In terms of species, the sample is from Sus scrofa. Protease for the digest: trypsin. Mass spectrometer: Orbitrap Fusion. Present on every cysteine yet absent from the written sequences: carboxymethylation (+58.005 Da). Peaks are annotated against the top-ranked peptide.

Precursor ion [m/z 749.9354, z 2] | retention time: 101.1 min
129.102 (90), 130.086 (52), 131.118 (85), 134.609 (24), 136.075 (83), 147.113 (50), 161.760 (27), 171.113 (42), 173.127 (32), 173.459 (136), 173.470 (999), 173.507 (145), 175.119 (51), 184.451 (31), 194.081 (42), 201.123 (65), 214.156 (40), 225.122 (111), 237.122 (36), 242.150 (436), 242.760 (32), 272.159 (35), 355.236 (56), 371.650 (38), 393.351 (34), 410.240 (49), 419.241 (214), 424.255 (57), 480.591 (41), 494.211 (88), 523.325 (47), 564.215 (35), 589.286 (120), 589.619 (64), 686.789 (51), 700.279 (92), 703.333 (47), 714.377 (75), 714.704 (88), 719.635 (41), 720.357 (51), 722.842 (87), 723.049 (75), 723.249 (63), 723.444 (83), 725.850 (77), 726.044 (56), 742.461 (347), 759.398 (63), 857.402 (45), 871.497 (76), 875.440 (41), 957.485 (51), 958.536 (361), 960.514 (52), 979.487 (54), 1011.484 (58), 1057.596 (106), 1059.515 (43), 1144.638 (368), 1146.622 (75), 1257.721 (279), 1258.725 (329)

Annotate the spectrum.
175.119 = y1 +R, 419.241 = y3 +PF, 742.461 = y6 +PII, 871.497 = y7 +E, 958.536 = y8 +S, 1057.596 = y9 +V, 1144.638 = y10 +S, 1257.721 = y11 +I, 242.150 = b2 +IQ, 355.236 = b3 +I, 225.122 = b2-17, 424.255 = b4-18, 523.325 = b5-18, 214.156 = a2, 1258.725 = y11 13C

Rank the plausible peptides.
{"IQISVSEPIIPFR": "very strong, 99%"}

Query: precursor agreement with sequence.
The m/z calculates to 749.9350, so the error is +0.5 ppm.